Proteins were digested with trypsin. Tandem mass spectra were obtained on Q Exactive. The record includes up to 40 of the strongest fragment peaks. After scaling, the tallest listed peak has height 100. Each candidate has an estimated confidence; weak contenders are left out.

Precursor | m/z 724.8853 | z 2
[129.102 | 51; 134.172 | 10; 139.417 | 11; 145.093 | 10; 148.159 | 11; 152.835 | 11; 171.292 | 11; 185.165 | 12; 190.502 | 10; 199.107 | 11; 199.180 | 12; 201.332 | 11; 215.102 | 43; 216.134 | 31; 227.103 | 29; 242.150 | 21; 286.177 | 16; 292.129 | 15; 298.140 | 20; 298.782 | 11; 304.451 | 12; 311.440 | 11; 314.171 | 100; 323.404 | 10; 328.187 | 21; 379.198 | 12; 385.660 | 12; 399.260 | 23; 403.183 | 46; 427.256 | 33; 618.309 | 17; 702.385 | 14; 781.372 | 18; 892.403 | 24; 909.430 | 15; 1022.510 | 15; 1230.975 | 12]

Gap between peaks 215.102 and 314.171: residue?
Gap: 99.069 | Match: valine (V) | Residue mass: 99.068

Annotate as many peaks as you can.
403.183 y(4)+; 618.309 y(6)+; 781.372 y(7)+; 909.430 y(8)+; 1022.510 y(9)+; 215.102 b(2)+; 314.171 b(3)+; 427.256 b(4)+; 892.403 y(8)-NH3+; 286.177 a(3)+; 399.260 a(4)+; 199.107 PE-CO internal; 216.134 SK internal; 227.103 PE internal; 242.150 IQ internal; 292.129 QY internal; 298.140 PEA internal; 328.187 DVL internal; 379.198 YSK internal

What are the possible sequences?
VDVLIQYSKPEAS
Confidence: secure, 99%

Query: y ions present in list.
y4, y6, y7, y8 and y9.